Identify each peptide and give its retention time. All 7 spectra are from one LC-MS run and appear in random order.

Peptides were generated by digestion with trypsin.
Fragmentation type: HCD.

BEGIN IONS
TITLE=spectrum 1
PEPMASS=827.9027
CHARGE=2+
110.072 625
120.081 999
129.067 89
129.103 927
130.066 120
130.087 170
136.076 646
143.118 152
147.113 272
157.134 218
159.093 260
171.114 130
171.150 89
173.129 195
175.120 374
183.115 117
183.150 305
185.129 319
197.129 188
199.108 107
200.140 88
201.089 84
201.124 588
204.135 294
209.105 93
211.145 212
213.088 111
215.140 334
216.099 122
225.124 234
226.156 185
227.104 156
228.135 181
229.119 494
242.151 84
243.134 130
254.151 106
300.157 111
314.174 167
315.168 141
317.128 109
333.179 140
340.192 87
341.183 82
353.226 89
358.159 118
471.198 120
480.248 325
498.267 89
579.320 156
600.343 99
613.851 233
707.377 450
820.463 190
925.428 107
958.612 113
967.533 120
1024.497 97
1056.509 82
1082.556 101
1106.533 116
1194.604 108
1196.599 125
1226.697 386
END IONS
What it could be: {"VEETNDFIGAVFEGK": "99%"}
Marked peaks:
Imm-F: 120.081
y1-18: 129.103
a2: 201.124
b2: 229.119
y7: 707.377
y4: 480.248
y2: 204.135
y1: 147.113
y8: 820.463
int GAV: 228.135
y1-17: 130.087
y5: 579.320
y3-18: 315.168
y3: 333.179
y11: 1196.599
y9: 967.533
b3: 358.159
y10: 1082.556
int IGA: 242.151
Eluted at 62.2 min

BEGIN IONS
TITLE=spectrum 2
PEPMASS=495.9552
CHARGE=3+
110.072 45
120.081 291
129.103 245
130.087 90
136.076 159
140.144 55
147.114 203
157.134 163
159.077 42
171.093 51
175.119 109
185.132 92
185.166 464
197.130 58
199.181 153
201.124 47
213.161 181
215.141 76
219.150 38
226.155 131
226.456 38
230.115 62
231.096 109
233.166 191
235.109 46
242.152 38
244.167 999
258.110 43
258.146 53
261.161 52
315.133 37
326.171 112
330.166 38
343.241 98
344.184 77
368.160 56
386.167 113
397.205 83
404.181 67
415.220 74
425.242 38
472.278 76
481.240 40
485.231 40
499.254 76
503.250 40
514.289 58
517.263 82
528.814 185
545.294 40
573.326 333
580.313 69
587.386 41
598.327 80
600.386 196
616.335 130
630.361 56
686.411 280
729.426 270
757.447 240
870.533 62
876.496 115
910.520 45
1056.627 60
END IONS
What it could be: {"IVSSTGALALTEVPK": "99%"}
Marked peaks:
y2: 244.167
a2: 185.166
y5: 573.326
y6: 686.411
y1-18: 129.103
y7: 757.447
y1: 147.114
b2: 213.161
y2-18: 226.155
b7: 616.335
int EVP: 326.171
int TE: 231.096
y1-17: 130.087
b7-18: 598.327
int LTE: 344.184
y4: 472.278
int LT: 215.141
int ALTE: 415.220
y8: 870.533
int TGA: 230.115
int VP: 197.130
int TG: 159.077
b6: 545.294
int TEV: 330.166
y13(3+): 425.242
int GAL: 242.152
Eluted at 46.2 min

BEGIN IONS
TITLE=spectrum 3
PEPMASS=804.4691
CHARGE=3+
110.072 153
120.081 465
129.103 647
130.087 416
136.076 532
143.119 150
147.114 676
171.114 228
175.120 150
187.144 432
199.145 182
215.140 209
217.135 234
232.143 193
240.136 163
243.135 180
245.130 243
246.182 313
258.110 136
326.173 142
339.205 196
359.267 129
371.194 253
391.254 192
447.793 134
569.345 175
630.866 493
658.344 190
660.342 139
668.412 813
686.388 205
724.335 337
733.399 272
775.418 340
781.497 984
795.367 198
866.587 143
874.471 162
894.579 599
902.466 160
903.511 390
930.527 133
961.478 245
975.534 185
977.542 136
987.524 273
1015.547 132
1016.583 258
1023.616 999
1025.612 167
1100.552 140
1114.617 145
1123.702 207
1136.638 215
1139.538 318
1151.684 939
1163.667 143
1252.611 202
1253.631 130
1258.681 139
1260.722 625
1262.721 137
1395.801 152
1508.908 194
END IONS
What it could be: {"RLGELVLLEQPFIKDDSVLVK": "99%"}
Marked peaks:
b9: 1023.616
b7: 781.497
b10: 1151.684
b6: 668.412
y1: 147.114
y1-18: 129.103
y11: 1260.722
b8: 894.579
y11(2+): 630.866
Imm-F: 120.081
y1-17: 130.087
y8: 903.511
y7: 775.418
y2: 246.182
int LEQ: 371.194
int PF: 245.130
int PF-28: 217.135
int LG: 171.114
int EL-28: 215.140
y12-17(2+): 686.388
b13: 1508.908
b7(2+): 391.254
int EL: 243.135
b5: 569.345
b12: 1395.801
int LG-28: 143.119
a8: 866.587
y10: 1163.667
int EQ: 258.110
b17(2+): 977.542
b8(2+): 447.793
y3: 359.267
Eluted at 63.3 min

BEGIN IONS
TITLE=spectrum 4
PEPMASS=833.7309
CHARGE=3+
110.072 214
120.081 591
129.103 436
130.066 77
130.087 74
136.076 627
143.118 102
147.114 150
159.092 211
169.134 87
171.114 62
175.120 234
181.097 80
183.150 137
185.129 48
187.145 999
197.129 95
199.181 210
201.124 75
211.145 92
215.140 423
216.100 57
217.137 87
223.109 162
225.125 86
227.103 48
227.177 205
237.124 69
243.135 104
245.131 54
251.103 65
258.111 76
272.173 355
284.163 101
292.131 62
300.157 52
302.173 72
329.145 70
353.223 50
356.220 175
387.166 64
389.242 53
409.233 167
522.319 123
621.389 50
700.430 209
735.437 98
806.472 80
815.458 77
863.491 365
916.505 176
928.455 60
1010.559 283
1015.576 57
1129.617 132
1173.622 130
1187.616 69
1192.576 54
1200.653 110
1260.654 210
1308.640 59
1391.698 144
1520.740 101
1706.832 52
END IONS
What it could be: {"TLSYQEAWEMSYFGANVLHPR": "99%"}
Marked peaks:
a2: 187.145
Imm-Y: 136.076
Imm-F: 120.081
b2: 215.140
y8: 863.491
y2: 272.173
y9: 1010.559
y1: 175.120
Imm-H: 110.072
Imm-W: 159.092
y11: 1260.654
y3: 409.233
int SY-28: 223.109
y12: 1391.698
y10: 1173.622
y4: 522.319
y13: 1520.740
b3-18: 284.163
y6: 735.437
b2-18: 197.129
y7: 806.472
int QE: 258.111
int LS: 201.124
b3: 302.173
int QEA: 329.145
int SY: 251.103
int EAW: 387.166
int YQ: 292.131
y14: 1706.832
y5: 621.389
Eluted at 65.5 min

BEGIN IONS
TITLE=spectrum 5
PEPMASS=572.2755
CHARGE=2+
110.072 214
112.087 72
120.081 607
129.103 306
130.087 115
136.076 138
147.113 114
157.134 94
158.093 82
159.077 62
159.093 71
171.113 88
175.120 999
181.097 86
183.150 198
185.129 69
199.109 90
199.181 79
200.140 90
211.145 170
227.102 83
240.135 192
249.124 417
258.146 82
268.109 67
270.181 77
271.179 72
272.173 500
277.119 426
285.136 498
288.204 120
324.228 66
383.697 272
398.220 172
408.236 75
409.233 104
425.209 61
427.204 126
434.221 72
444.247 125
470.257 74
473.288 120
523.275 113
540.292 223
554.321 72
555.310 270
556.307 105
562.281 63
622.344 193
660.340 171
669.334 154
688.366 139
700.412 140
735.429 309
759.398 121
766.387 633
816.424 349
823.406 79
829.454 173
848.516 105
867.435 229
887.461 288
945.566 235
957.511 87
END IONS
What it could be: {"FETPEIHDR": "99%"}
Marked peaks:
y1: 175.120
y6: 766.387
Imm-F: 120.081
b2: 277.119
a2: 249.124
y6(2+): 383.697
y7: 867.435
y4: 540.292
Imm-H: 110.072
y5: 669.334
y3: 427.204
y1-17: 158.093
y7(2+): 434.221
Imm-R-17: 112.087
Eluted at 21.7 min

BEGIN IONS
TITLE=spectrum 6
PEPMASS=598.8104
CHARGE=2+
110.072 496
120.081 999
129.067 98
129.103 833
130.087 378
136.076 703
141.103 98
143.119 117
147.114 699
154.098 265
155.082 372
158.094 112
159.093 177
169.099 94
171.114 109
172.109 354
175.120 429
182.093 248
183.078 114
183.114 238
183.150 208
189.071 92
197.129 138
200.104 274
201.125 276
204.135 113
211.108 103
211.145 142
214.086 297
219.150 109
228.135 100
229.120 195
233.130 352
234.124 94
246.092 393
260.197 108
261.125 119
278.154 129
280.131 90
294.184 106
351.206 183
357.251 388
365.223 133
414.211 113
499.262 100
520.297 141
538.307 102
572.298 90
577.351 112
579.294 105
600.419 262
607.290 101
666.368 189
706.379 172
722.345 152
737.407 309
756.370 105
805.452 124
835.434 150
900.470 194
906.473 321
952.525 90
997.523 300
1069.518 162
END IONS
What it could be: {"QAPYAGAFLMK": "99%"}
Marked peaks:
Imm-F: 120.081
y1-18: 129.103
Imm-Y: 136.076
y1: 147.114
y1-17: 130.087
a2: 172.109
y7: 737.407
y9: 997.523
b2: 200.104
b2-18: 182.093
y8: 900.470
y6: 666.368
y4-18: 520.297
y2: 278.154
y2-17: 261.125
b2-17: 183.078
y4: 538.307
int PYAGAF: 607.290
y9(2+): 499.262
b3-17: 280.131
Eluted at 44.0 min

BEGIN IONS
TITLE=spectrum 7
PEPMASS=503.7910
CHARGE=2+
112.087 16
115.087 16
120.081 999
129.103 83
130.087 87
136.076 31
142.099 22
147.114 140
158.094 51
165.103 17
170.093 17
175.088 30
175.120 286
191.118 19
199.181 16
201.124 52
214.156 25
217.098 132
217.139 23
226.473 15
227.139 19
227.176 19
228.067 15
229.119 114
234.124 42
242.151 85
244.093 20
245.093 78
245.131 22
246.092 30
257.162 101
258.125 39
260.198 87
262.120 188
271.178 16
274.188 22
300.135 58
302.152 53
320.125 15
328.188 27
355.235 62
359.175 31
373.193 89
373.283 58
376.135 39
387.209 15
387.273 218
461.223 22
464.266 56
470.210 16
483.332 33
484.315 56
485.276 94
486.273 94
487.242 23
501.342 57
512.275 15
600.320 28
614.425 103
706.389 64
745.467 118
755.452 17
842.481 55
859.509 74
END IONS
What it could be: {"FNMLQLLK": "99%"}
Marked peaks:
Imm-F: 120.081
b2: 262.120
y1: 147.114
y6: 745.467
y5: 614.425
int MLQL: 486.273
int MLQ: 373.193
y2: 260.198
y1-17: 130.087
int LQ: 242.151
y1-18: 129.103
b2-17: 245.093
y7: 859.509
int LQL: 355.235
y3: 373.283
y4: 501.342
y4-17: 484.315
y7-17: 842.481
a2: 234.124
b3-17: 376.135
y4-18: 483.332
int NML: 359.175
int NM: 246.092
int LQ-28: 214.156
int ML-28: 217.139
int ML: 245.131
int LL: 227.176
int LL-28: 199.181
Eluted at 61.1 min